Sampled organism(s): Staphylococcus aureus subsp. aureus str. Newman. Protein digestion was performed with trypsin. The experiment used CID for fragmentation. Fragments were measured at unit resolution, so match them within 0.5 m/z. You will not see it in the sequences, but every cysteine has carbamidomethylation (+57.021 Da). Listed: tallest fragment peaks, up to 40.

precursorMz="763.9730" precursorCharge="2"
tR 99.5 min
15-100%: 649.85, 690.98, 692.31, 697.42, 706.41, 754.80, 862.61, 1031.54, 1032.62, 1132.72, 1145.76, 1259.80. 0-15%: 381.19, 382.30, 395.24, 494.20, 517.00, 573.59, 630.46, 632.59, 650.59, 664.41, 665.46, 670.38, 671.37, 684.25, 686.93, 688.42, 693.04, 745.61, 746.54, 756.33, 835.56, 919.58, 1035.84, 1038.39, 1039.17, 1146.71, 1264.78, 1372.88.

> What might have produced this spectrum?
IDR(+10)PSIGIGLINLK(+8)
Assignment confidence: almost certain

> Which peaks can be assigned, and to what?
382.30 is y3, 665.46 is y6, 835.56 is y8, 1035.84 is y10, 1132.72 is y11, 649.85 is y12^2, 395.24 is b3, 692.31 is b6, 862.61 is b8, 919.58 is b9, 517.00 is b10^2, 1145.76 is b11, 573.59 is b11^2, 1259.80 is b12, 630.46 is b12^2, 1372.88 is b13, 686.93 is b13^2, 664.41 is a6, 754.80 is precursor-H2O^2, 1146.71 is b11 M+1

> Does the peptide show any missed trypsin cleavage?
No, none.

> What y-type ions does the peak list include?
y3, y6, y8, y10, y11 and y12.

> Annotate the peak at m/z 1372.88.
Identity of m/z 1372.88: b13 - the first 13 residues (IDRPSIGIGLINL), charge 1+.

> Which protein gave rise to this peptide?
Serine protease HtrA-like (NWMN_1621, A0A0H3K902), residues 304 to 317.